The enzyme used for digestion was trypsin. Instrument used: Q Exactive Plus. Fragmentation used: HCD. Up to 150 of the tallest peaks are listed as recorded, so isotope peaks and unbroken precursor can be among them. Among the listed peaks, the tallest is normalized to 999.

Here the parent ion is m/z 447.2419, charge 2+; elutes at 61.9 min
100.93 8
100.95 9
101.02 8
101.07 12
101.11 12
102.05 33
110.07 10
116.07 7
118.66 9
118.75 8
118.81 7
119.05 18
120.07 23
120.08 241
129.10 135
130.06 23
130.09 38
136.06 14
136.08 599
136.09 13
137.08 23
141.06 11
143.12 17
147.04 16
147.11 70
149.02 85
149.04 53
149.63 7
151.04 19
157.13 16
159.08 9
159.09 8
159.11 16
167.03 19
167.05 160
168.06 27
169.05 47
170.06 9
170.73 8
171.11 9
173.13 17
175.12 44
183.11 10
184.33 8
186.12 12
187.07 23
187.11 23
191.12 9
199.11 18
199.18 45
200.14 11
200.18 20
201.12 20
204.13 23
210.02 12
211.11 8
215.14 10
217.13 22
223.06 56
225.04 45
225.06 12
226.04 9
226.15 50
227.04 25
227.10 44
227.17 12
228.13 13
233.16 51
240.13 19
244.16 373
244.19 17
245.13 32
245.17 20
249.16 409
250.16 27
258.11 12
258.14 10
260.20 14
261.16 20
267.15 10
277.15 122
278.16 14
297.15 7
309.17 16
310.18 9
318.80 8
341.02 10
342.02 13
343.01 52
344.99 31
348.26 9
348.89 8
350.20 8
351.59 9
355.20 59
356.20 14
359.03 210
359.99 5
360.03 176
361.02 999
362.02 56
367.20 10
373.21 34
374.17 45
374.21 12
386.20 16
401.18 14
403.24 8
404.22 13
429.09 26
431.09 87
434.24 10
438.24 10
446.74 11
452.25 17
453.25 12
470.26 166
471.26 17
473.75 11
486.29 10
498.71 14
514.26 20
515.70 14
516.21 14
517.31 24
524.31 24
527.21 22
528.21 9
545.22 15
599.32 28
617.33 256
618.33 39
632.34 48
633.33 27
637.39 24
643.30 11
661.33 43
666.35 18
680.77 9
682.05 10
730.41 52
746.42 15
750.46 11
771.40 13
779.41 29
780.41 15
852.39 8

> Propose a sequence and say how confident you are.
YLFPEPK - 0.99

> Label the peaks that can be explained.
y1	147.11
y2	244.16
y4	470.26
y5	617.33
y5^2+	309.17
y6	730.41
b2	277.15
y1-H2O	129.10
y1-NH3	130.09
y2-H2O	226.15
y3-H2O	355.20
y4-H2O	452.25
y5-H2O	599.32
a2	249.16
precursor-H2O^2+	438.24
internal PE-CO	199.11
internal FP-CO	217.13
internal PE	227.10
internal LF-CO	233.16
internal FP	245.13
internal LF	261.16
internal FPE	374.17
immonium K	101.11
immonium E	102.05
immonium F	120.08
immonium Y	136.08
immonium Y M+1	137.08
y2 M+1	245.17
a2 M+1	250.16
b2 M+1	278.16
y3-H2O M+1	356.20
y4 M+1	471.26
y5 M+1	618.33